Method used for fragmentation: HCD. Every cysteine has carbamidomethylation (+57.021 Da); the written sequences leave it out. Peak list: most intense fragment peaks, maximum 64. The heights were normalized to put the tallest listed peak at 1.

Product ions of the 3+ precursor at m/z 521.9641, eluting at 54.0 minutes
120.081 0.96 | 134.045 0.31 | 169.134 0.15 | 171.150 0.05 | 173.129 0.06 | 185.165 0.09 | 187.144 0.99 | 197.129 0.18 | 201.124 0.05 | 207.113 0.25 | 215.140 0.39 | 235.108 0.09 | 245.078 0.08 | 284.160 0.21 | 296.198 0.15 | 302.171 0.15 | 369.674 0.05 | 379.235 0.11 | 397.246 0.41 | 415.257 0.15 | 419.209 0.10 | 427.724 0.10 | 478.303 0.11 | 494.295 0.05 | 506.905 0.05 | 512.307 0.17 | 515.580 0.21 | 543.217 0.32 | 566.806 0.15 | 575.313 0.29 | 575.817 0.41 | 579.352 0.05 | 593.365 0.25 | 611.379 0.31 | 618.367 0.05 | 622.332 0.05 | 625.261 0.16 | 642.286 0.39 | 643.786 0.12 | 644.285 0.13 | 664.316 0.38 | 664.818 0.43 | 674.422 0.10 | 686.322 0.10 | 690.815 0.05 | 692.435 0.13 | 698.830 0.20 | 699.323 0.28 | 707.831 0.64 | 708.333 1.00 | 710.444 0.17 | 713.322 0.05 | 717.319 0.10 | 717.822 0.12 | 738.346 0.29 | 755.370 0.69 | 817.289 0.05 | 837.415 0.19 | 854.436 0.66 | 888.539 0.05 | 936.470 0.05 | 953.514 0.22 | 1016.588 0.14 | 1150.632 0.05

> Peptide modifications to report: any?
None to report.

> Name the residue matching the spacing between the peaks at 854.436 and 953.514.
gap=99.078; residue=valine (V); residue mass=99.068

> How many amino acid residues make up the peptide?
A total of 15 residues.

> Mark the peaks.
y1 at 134.045, y5 at 543.217, y6 at 642.286, y7 at 755.370, y8 at 854.436, y8++ at 427.724, y9 at 953.514, y11++ at 575.313, b2 at 215.140, b3 at 302.171, b4 at 415.257, b5 at 512.307, b6 at 611.379, b7 at 710.444, y2-NH3 at 245.078, y6-NH3 at 625.261, y7-NH3 at 738.346, y7-NH3++ at 369.674, y8-NH3 at 837.415, y8-NH3++ at 419.209, y11-NH3++ at 566.806, b2-H2O at 197.129, b3-H2O at 284.160, b4-H2O at 397.246, b5-H2O at 494.295, b6-H2O at 593.365, b7-H2O at 692.435, a2 at 187.144, int(LS-CO) at 173.129, int(LS) at 201.124, int(PVV) at 296.198, y11++ M+1 at 575.817

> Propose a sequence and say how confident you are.
- TLSLPVVVIVHGSQD (prob. 99%)

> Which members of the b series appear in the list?
b2, b3, b4, b5, b6 and b7.